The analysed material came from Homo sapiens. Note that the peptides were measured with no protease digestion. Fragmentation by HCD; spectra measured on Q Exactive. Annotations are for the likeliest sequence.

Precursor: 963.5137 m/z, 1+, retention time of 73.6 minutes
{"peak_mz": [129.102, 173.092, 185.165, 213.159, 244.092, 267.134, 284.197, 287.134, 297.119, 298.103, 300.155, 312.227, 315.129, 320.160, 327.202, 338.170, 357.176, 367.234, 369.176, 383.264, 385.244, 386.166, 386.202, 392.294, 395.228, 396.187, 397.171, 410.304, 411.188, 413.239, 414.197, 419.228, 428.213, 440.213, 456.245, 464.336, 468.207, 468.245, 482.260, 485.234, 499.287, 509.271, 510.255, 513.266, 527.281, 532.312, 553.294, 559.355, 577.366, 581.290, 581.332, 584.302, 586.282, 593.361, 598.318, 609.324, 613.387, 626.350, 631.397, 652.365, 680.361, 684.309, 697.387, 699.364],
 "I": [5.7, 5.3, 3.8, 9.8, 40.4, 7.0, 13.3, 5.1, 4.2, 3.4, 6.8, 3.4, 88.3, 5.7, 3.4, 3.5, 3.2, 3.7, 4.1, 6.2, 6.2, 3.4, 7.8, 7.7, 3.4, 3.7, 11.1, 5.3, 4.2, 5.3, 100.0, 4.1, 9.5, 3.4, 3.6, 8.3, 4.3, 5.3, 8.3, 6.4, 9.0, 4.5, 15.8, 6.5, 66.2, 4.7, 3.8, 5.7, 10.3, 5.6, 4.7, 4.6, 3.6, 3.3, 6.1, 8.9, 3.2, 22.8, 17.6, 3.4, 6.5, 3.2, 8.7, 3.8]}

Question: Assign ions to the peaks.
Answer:
| m/z | ion |
|---|---|
| 267.134 | y2 |
| 338.170 | y3 |
| 244.092 | b2 |
| 315.129 | b3 |
| 414.197 | b4 |
| 527.281 | b5 |
| 626.350 | b6 |
| 697.387 | b7 |
| 320.160 | y3-H2O |
| 419.228 | y4-H2O |
| 532.312 | y5-H2O |
| 396.187 | b4-H2O |
| 397.171 | b4-NH3 |
| 509.271 | b5-H2O |
| 510.255 | b5-NH3 |
| 609.324 | b6-NH3 |
| 680.361 | b7-NH3 |
| 287.134 | a3 |
| 386.202 | a4 |
| 499.287 | a5 |
| 173.092 | internal AT |
| 185.165 | internal VL-CO |
| 213.159 | internal VL |
| 284.197 | internal AVL |
| 300.155 | internal EAV |
| 312.227 | internal VLV |
| 383.264 | internal AVLV |
| 385.244 | internal LVAT |
| 413.239 | internal EAVL |

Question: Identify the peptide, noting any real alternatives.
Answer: NEAVLVATF
Confidence: very strong

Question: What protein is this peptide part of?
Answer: Echinoderm microtubule-associated protein-like 2 (EML2, O95834), residues 205 to 213.

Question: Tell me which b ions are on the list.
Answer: b2, b3, b4, b5, b6 and b7.

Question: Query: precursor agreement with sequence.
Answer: Theoretical m/z = 963.5146, thus error = -0.9 ppm.